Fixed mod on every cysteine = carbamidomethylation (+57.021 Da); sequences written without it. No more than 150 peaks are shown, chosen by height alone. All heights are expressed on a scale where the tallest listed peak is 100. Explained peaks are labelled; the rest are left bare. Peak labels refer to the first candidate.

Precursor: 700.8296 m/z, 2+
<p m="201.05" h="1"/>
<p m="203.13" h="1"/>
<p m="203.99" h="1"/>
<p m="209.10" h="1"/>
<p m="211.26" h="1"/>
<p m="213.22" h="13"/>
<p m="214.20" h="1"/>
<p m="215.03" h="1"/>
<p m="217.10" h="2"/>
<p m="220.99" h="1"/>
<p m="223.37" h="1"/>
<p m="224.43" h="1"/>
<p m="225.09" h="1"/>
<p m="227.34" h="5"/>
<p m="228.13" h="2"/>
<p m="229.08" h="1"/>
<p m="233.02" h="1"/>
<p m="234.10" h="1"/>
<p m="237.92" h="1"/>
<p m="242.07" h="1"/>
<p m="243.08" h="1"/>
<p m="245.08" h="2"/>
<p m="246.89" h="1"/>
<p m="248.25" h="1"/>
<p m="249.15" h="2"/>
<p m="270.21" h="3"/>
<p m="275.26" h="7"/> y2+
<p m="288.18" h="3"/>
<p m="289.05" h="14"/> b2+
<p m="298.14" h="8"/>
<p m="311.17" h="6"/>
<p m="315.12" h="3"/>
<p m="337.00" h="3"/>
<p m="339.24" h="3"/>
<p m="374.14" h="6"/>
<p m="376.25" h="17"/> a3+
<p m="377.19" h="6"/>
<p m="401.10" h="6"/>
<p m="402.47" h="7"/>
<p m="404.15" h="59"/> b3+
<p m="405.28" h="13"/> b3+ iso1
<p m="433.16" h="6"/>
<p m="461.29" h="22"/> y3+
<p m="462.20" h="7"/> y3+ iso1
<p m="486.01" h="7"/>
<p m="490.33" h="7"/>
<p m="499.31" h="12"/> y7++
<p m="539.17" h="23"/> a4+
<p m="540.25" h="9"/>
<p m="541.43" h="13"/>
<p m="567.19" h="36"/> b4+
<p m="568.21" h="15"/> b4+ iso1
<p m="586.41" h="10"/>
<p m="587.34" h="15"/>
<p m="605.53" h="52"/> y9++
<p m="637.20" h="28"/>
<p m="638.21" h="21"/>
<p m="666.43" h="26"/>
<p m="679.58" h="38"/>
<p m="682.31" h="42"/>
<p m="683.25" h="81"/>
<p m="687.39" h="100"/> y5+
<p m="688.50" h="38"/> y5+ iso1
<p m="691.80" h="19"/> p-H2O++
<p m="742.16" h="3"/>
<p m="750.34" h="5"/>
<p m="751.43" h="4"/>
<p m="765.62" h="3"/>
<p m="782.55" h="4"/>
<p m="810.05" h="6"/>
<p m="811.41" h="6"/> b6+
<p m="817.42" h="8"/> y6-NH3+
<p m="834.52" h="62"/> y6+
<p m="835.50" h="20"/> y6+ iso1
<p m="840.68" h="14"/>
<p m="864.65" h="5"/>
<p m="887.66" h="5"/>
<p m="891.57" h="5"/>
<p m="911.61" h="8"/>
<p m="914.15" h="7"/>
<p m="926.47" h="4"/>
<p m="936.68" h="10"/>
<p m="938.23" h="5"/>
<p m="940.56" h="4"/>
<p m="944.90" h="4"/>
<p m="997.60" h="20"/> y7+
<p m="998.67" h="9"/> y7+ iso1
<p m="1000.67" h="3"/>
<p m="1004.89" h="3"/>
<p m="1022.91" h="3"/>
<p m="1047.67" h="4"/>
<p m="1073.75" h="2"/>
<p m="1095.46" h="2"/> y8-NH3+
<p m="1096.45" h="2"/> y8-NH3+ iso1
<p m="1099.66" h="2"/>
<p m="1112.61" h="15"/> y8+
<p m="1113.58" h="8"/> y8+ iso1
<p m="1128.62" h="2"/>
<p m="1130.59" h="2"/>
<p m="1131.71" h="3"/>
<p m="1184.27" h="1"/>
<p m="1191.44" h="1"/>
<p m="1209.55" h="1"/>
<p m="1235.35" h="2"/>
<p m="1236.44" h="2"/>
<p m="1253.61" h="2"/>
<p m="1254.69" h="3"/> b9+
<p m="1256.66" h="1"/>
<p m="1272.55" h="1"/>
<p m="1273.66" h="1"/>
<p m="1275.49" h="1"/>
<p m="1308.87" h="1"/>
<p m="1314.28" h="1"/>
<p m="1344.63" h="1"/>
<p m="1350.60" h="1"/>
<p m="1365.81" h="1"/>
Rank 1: (+27.99)-YPDYFPEWKK
Confidence: high, 90%
Mods: formylation on the N-terminus | Elemental formula: C70H89N13O18 | Theoretical neutral mass: 1399.6449 Da | Protein: Actin-like protein ARP9 (ARP9, Q05123) | Organism: Saccharomyces cerevisiae

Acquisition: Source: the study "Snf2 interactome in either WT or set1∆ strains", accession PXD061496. The sample was sourced from Saccharomyces cerevisiae. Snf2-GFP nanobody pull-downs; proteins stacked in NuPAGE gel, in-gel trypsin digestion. Digested with trypsin. Note that the instrument was Orbitrap Fusion. Low-resolution MS/MS; allow 0.5 m/z on fragment masses.